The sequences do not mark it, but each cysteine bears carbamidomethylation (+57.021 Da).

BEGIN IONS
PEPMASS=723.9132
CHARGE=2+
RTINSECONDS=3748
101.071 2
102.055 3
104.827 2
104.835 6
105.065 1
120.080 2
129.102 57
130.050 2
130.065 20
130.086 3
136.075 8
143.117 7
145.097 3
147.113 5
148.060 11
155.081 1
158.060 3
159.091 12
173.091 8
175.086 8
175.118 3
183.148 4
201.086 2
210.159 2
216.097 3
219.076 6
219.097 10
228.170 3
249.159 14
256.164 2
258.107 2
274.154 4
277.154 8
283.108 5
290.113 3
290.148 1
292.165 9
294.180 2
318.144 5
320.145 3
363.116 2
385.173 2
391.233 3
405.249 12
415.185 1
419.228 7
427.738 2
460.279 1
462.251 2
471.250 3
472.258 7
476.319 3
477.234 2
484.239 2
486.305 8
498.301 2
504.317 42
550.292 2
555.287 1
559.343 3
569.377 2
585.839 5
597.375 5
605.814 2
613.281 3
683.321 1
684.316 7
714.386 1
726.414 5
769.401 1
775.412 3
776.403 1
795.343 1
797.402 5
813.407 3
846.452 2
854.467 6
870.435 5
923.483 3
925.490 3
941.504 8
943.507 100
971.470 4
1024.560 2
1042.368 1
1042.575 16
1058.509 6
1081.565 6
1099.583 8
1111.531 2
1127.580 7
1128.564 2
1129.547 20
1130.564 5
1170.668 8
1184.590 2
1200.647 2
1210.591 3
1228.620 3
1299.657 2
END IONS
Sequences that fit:
1. IYKVPATDVEALK (prob. 99%)
Precursor error: -0.8 ppm
Share of listed intensity explained: 55%
Protein match: Guanosine nucleotide diphosphate dissociation inhibitor (AXG93_4620s1770, A0A176VYM0)
Location: 115-127
Protein's organism: Marchantia polymorpha
Measured neutral mass: 1445.812 Da
Annotation: 102.055 [imm E], 129.102 [y1-H2O], 130.086 [y1-NH3], 136.075 [imm Y], 145.097 [int AT-CO], 147.113 [y1], 155.081 [int AT-H2O], 173.091 [int AT], 201.086 [int EA], 228.170 [int KV], 249.159 [a2], 277.154 [b2], 292.165 [int YK], 385.173 [int PATD], 391.233 [int YKV], 405.249 [b3], 415.185 [int DVEA], 460.279 [y4], 472.258 [y9 2+], 476.319 [a4], 484.239 [int PATDV], 486.305 [b4-H2O], 504.317 [b4], 550.292 [b10-NH3 2+], 559.343 [y5], 585.839 [y11 2+], 613.281 [int PATDVE], 775.412 [y7], 846.452 [y8], 925.490 [y9-H2O], 943.507 [y9], 1024.560 [y10-H2O], 1042.575 [y10], 1170.668 [y11]

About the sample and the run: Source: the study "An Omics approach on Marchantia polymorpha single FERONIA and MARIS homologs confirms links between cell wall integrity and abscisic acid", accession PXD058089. The sample originates from Marchantia polymorpha. Recorded for this sample: run type: fraction series; material: thallus with rhizoids; pooled conditions: Tak-1, Tak-2, Mpfer-1, Mpmri-1; extract: strong cation exchange fractionation; fraction: SCX fraction 7. Proteins were subjected to digestion with trypsin. Acquired on Q Exactive Plus with HCD.